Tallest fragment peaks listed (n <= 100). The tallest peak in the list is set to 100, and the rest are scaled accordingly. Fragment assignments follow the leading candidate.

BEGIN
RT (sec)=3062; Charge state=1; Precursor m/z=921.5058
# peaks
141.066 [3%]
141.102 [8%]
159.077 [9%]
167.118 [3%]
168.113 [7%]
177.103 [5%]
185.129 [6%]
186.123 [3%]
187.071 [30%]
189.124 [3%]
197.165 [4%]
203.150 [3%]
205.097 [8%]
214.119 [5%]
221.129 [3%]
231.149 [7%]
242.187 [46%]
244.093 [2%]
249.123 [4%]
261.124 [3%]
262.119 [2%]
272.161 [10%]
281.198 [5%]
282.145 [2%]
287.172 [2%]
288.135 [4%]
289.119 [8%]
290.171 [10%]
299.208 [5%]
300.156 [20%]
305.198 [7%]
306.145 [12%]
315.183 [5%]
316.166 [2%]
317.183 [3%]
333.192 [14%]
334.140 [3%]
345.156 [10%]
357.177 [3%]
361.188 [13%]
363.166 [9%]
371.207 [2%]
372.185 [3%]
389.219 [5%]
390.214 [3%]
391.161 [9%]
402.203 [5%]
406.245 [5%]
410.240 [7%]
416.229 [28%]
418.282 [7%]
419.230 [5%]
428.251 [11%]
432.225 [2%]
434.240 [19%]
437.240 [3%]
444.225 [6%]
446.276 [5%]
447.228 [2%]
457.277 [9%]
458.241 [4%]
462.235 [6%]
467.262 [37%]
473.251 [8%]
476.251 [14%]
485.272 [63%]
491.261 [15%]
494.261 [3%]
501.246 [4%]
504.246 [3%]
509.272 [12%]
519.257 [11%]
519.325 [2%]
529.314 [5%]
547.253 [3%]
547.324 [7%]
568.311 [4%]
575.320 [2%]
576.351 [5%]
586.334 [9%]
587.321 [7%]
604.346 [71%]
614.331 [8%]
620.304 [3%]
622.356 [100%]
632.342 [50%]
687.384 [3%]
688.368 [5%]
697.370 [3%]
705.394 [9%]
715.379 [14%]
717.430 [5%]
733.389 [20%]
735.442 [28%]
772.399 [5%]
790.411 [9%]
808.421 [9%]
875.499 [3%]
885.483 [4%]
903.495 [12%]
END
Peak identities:
y(2) +GI: 189.124
y(3) +T: 290.171
y(4) +F: 437.240
y(5) +G: 494.261
y(6) +K: 622.356
y(7) +I: 735.442
b(2) +GE: 187.071
b(3) +I: 300.156
b(4) +K: 428.251
b(5) +G: 485.272
b(6) +F: 632.342
b(7) +T: 733.389
b(8) +G: 790.411
y(4)-H2O: 419.230
y(5)-H2O: 476.251
y(6)-H2O: 604.346
y(7)-H2O: 717.430
b(4)-H2O: 410.240
b(5)-H2O: 467.262
b(6)-H2O: 614.331
b(7)-H2O: 715.379
b(8)-H2O: 772.399
a(2): 159.077
a(3): 272.161
a(5): 457.277
a(7): 705.394
parent-H2O: 903.495
int(GF-CO): 177.103
int(KG): 186.123
int(GF): 205.097
int(FT-CO): 221.129
int(IK): 242.187
int(FT): 249.123
int(GFT-H2O): 288.135
int(IKG): 299.208
int(GFT): 306.145
int(KGF): 333.192
int(GFTG): 363.166
int(KGFT): 434.240
int(IKGF): 446.276
Potential peptides: {"GEIKGFTGI": "99%"}
Molecular formula: C42H68N10O13; Matched intensity: 68%; Neutral mass: 920.499 Da; Residues whose order the peaks leave open: G1-E2

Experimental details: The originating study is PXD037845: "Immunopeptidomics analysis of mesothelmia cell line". The specimen is from Homo sapiens. A protease was not used on the sample before the peptides were measured. The peptides were measured on Orbitrap Fusion.